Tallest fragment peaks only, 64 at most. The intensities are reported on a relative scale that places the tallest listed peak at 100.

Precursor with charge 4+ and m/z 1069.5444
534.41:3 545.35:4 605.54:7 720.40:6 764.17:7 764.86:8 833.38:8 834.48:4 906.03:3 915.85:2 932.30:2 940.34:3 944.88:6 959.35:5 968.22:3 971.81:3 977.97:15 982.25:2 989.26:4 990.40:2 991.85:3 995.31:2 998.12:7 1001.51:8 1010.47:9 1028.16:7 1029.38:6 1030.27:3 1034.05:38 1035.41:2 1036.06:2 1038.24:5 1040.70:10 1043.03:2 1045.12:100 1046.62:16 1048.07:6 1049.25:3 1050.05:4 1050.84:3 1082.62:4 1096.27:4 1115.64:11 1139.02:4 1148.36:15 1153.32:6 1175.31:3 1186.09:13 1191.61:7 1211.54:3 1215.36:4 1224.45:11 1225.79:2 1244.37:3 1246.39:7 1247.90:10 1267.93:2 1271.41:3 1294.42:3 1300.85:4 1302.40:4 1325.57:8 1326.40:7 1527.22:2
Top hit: [TMT6plex]-SLDGAAAVDSADRS[Phospho]PRPTSAPAITQGQVAEGGVLDASAK[TMT6plex] [medium]; [TMT6plex]-SLDGAAAVDSADRSPRPTS[Phospho]APAITQGQVAEGGVLDASAK[TMT6plex] [very low]; [TMT6plex]-SLDGAAAVDS[Phospho]ADRSPRPTSAPAITQGQVAEGGVLDASAK[TMT6plex] [very low]
Measured neutral mass: 4274.148 Da
Peak labels for the first candidate: 534.41 (y3); 545.35 (b3); 605.54 (y4); 720.40 (y5); 764.86 (b14-H3PO4^2); 833.38 (y6); 834.48 (y6 iso1); 977.97 (b28-H3PO4^3 or b27^3); 1001.51 (a9 or b29-H3PO4^3); 1010.47 (b28^3); 1045.12 (prec-H3PO4^4); 1046.62 (y9); 1148.36 (b33^3 or y32-H2O^3); 1186.09 (b34^3); 1224.45 (b35^3); 1247.90 (b36^3); 1325.57 (y25^2)

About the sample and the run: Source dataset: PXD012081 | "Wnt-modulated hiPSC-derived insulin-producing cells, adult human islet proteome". Sample origin: Homo sapiens. Sample details: run type: fraction series; material: hiPSC-derived pancreatic endocrine cells and adult pancreatic islets (mixed in TMT pool); extract: basic pH reversed-phase peptide fraction. Proteins were digested with trypsin. MS2 spectra: CID, acquired on Orbitrap Fusion. MS2 resolution: low (0.5 m/z tolerance).